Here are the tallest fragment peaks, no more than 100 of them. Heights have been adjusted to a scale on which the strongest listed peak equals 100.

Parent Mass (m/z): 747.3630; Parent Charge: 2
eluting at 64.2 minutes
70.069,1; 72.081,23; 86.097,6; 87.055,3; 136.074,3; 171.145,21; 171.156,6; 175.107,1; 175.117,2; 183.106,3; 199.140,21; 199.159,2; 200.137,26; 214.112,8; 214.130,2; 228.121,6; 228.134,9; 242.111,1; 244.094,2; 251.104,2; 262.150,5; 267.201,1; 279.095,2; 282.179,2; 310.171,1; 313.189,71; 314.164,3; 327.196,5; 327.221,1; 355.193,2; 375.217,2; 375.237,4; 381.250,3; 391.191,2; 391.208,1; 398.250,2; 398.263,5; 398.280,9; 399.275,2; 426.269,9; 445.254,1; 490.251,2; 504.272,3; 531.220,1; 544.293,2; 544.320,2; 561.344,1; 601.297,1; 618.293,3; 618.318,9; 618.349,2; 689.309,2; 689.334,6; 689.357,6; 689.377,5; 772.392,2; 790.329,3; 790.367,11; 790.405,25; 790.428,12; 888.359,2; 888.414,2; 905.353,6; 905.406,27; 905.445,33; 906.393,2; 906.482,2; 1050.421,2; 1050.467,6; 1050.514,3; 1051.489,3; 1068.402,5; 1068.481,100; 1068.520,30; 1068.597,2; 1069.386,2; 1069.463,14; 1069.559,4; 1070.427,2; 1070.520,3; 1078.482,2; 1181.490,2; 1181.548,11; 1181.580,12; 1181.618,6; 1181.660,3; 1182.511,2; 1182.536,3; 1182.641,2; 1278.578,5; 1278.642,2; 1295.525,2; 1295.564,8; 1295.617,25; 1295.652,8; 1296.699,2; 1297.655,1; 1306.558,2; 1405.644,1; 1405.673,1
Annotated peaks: y1 (175.117); y2 (262.150); y3 (375.237); y4 (504.272); y5 (618.318); y6 (689.357); y7 (790.405); y8 (905.445); y9 (1068.481); y10 (1181.580); y11 (1295.617); b2 (199.140); b3 (313.189); b4 (426.269); y5-NH3 (601.297); y7-H2O (772.392); y8-NH3 (888.414); y9-H2O (1050.467); y9-NH3 (1051.489); y11-NH3 (1278.578); y12-NH3^2+ (689.334); a2 (171.145); a4 (398.280); int NI-CO (200.137); int NI (228.134); int NE (244.094); int YD-CO (251.104); int YD (279.095); int VNI (327.196); int NIY (391.191); Imm-V (72.081); Imm-L/I (86.097); Imm-N (87.055); Imm-Y (136.074)
Best candidate: VVNIYDTANELSR
How sure: firm, 99%
Mass error: -27.2 ppm | Explained intensity: 64% | Bond coverage: 11 of 12 | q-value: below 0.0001 | Residues whose order the peaks leave open: none

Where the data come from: The sample: organism: Lactobacillus reuteri; strain: ATCC 23272; material: cell pellet; time: 60 h growth; medium: MRS broth, anaerobic. The peptides come from proteins digested with trypsin. The mass spectrometer used for acquisition was TripleTOF 5600.